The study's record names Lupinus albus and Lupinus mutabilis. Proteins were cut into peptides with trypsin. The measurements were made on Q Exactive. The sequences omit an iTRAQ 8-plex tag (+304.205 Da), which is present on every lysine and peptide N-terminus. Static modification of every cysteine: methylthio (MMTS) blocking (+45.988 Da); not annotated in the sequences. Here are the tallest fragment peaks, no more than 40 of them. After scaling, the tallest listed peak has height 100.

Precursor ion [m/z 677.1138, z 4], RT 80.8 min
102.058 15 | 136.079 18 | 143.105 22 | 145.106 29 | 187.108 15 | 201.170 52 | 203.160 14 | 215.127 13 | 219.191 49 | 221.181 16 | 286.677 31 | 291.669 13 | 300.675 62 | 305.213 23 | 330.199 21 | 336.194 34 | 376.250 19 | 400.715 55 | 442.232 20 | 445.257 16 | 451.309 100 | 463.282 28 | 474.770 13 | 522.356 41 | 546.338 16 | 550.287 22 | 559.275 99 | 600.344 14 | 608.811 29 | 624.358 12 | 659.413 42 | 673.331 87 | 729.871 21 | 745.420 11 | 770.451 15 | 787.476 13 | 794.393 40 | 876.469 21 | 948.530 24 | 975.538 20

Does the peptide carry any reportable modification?
No modification to report.

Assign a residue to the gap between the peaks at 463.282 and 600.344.
For a gap of 137.062, the match is histidine (H), with residue mass 137.059.

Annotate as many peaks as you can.
522.356 y2; 659.413 y3; 787.476 y4; 624.358 y8²⁺; 745.420 y10²⁺; 376.250 b1; 463.282 b2; 600.344 b3; 300.675 b3²⁺; 336.194 b4²⁺; 400.715 b5²⁺; 559.275 b8²⁺; 608.811 b9²⁺; 673.331 b10²⁺; 729.871 b11²⁺; 794.393 b12²⁺; 770.451 y4-NH3; 291.669 b3-H2O²⁺; 442.232 b6-H2O²⁺; 305.213 cleaved tag

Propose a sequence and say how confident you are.
ASHAETTDVEIEFAIQHAK (0.99)

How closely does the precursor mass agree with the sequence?
The theoretical value, m/z 677.1143, yields a relative error of -0.8 ppm.

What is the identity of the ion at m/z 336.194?
The ion b4²⁺ gives the peak at m/z 336.194; it corresponds to the first 4 residues (ASHA), charge 2+.

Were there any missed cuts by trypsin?
Count: 0.